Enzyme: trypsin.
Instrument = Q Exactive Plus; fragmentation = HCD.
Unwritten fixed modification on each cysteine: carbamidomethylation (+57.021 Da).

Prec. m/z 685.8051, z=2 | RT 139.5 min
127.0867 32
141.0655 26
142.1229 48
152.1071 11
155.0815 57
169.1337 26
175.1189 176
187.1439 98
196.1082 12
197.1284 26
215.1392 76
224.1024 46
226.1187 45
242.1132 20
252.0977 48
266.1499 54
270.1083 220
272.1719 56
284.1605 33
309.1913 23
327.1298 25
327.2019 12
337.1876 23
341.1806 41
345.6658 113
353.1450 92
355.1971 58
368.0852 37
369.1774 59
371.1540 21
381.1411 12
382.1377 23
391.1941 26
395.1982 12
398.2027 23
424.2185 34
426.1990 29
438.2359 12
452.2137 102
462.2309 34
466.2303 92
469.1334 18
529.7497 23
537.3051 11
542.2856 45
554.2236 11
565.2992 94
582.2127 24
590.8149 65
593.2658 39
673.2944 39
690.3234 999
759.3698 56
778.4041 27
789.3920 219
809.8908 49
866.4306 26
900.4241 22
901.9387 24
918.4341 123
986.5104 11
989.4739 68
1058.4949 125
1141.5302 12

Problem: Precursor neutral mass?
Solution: Computed: 1369.596 Da. Method: (m/z − 1.00728) × 2.

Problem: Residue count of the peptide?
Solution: 12 residues in total.

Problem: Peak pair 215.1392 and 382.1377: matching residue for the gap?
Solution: The observed gap, 166.9985, agrees with the residue mass of serine (S) with phosphorylation, 166.9984.

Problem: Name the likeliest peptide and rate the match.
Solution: LTS(ph)AEVPMATDR
How sure: 0.99
Lower-ranked matches: none found

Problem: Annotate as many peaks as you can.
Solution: 175.1189 (y1); 391.1941 (y3); 462.2309 (y4); 593.2658 (y5); 690.3234 (y6); 345.6658 (y6++); 789.3920 (y7); 395.1982 (y7++); 918.4341 (y8); 989.4739 (y9); 215.1392 (b2); 382.1377 (b3); 582.2127 (b5); 673.2944 (y6-NH3); 900.4241 (y8-H2O); 1058.4949 (y10-H3PO4); 529.7497 (y10-H3PO4++); 197.1284 (b2-H2O); 284.1605 (b3-H3PO4); 355.1971 (b4-H3PO4); 187.1439 (a2); 554.2236 (a5); 368.0852 (internal-S(ph)AE); 469.1334 (internal-TS(ph)AE)

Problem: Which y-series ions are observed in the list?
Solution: y1, y3, y4, y5, y6, y7, y8 and y9.

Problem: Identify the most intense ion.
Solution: It is y6 at m/z 690.3234: the last 6 residues (PMATDR), charge 1+.

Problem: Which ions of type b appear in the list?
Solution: b2, b3 and b5.

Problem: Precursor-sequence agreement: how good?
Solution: Referenced to the computed m/z of 685.8047, the error is +0.6 ppm.